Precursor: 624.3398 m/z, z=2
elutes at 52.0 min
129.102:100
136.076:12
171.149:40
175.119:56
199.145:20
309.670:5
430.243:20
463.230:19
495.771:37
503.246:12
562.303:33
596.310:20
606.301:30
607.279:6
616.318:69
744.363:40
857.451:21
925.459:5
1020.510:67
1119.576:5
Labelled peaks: Y immonium = 136.08, y1 = 175.12, y4 = 430.24, y7 = 744.36, y8 = 857.45, y9 = 1020.51, y10 = 1119.58
Ranked matches:
* KVYIQGEPSAR, probability 0.99
Theoretical neutral mass: 1246.6670 Da
Mass error: -1.6 ppm
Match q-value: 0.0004
Source protein: Probable efflux pump membrane transporter TtgB (ttgB, Q88N31)
Location: 768-778
Species: Pseudomonas putida

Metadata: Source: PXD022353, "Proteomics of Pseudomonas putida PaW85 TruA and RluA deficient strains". The sample was sourced from Pseudomonas putida KT2440. Recorded for this sample: strain: PaW85 (KT2440 isogenic); material: whole cells; genotype: wild type; medium: M9 glucose + casamino acids; time: mid-log phase. Proteolysis: trypsin. The measurements were made on LTQ Orbitrap XL.